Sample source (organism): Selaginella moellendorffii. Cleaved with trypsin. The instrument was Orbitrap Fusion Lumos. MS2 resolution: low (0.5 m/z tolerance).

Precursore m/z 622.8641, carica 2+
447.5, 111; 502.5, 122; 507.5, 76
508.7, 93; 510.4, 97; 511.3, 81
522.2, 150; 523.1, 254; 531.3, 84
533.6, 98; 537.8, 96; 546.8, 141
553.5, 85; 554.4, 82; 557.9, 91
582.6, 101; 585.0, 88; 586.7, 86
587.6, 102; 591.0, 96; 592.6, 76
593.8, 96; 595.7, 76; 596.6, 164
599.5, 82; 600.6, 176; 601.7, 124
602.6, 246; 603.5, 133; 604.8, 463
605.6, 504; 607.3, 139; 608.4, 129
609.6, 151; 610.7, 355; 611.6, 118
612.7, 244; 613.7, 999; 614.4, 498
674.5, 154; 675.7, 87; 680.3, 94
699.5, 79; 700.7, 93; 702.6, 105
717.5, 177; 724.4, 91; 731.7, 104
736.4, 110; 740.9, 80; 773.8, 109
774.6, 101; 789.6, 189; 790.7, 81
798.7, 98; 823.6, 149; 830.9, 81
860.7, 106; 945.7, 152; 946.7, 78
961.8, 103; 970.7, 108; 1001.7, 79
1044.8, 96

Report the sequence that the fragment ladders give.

Charge 2+ and m/z 622.8641 put the neutral mass of the precursor at 1243.714 Da.

y series from the C-terminal end, starting value H2O + H+ (19.018):
y(n) 447.5: +428.5 = a gap (residues unknown)
y(n) 702.6: +255.1 = perhaps R + V (order unknown)
y(n) 789.6: +87.0 = S
y(n) 860.7: +71.1 = A
y(n) 961.8: +101.1 = T
Last y -> MH+ (whole peptide): 282.9 = perhaps P + W (order unknown)

The b-ion series, read from the N-terminus, with a start of 1.007 (one proton):
b(n) 600.6: +599.6 = a gap (residues unknown)
b(n) 699.5: +98.9 = V
b(n) 798.7: +99.2 = V
b(n) 970.7: +172.0 = perhaps A + T, or D + G (order unknown)
Mass difference, last b ion to MH+ minus H2O: 256.0 = perhaps K/Q + K/Q

b 600.6 plus y 702.6 differs from the neutral mass plus two protons by 57.5 = G

These steps get as far as <gap 282.9>TASGVV<gap 172.0><gap 256.0>, leaving the gaps open.

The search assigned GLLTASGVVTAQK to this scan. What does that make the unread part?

GLL accounts for the 282.9 gap (calc. 283.190).
TA accounts for the 172.0 gap (calc. 172.085).
QK accounts for the 256.0 gap (calc. 256.154).
The peptide's calculated mass is 1243.714 Da.

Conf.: confident
Peak annotations: p-H2O++ 613.7, y8 789.6, b7 600.6, y4 447.5, b11 970.7, y9 860.7, y7 702.6, y10 961.8, b7-H2O 582.6, b9 798.7, y8 iso1 790.7, b8 699.5